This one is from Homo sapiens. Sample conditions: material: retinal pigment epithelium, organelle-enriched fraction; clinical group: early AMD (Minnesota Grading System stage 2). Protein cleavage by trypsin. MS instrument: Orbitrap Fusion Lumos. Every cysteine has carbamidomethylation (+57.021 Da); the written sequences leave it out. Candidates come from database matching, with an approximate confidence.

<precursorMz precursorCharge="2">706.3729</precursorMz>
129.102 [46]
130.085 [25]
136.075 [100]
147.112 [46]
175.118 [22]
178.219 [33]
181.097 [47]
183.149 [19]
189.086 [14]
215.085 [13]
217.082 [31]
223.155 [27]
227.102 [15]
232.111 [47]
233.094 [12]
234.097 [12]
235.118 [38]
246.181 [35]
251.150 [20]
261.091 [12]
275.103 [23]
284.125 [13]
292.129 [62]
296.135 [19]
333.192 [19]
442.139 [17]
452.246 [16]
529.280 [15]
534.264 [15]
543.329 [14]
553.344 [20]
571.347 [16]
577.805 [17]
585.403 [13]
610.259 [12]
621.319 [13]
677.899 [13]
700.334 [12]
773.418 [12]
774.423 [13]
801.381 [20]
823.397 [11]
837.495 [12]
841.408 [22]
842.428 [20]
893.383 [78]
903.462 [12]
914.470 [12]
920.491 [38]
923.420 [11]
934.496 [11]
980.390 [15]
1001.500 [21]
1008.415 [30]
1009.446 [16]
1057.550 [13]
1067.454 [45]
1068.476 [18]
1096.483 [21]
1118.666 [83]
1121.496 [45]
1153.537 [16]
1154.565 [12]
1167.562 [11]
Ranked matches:
- VGTPHFMAPEVVK 99%
Modifications: none | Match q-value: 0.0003 | Protein: Peripheral plasma membrane protein CASK (CASK, O14936) | Species: Homo sapiens | Precursor neutral mass: 1410.731 Da | Stretches of unproven order: V1-T3, M7-A8, P9-V11
Peak annotations: a2 129.102, y1-NH3 130.085, y1 147.112, y2 246.181, y9++ 529.280, y5-H2O 553.344, y5 571.347, y10++ 577.805, b6-H2O 621.319, y7 773.418, b8-H2O 823.397, b8 841.408, y8-NH3 903.462, y8 920.491, y9 1057.550
Probable second peptide in the scan: HIGKPLLGGPFSLTTHTGER, charge 3, m/z 706.72; its peaks: y1 175.118, b2 251.150, y6 700.334, y7 801.381, y8 914.470, y9 1001.500